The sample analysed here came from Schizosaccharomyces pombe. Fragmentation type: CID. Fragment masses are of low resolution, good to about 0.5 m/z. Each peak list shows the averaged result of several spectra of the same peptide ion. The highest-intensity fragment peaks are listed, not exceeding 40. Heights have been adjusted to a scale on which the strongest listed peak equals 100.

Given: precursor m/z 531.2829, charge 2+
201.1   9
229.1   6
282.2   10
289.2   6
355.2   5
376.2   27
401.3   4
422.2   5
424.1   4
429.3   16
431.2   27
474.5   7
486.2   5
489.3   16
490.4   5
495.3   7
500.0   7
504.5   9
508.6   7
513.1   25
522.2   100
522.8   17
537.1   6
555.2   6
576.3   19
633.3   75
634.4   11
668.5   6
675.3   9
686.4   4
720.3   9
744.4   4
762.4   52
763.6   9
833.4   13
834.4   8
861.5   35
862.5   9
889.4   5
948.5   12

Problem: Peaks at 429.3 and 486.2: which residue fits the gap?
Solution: They sit 56.9 apart, and that matches glycine (G) (residue mass 57.0).

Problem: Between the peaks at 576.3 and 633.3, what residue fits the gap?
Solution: The distance between the peaks is 57.0, which fits the residue mass of glycine (G), 57.0.

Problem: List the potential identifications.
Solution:
#1 ISVEGSLSNR | very high, 99%

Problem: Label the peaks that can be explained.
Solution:
m/z 289.2: y2
m/z 376.2: y3
m/z 489.3: y4
m/z 576.3: y5
m/z 633.3: y6
m/z 762.4: y7
m/z 861.5: y8
m/z 431.2: y8^2
m/z 948.5: y9
m/z 201.1: b2
m/z 429.3: b4
m/z 486.2: b5
m/z 686.4: b7
m/z 744.4: y7-H2O
m/z 422.2: y8-H2O^2
m/z 282.2: b3-H2O
m/z 555.2: b6-H2O
m/z 668.5: b7-H2O
m/z 401.3: a4
m/z 522.2: prec-H2O^2
m/z 490.4: y4 M+1
m/z 634.4: y6 M+1
m/z 763.6: y7 M+1
m/z 862.5: y8 M+1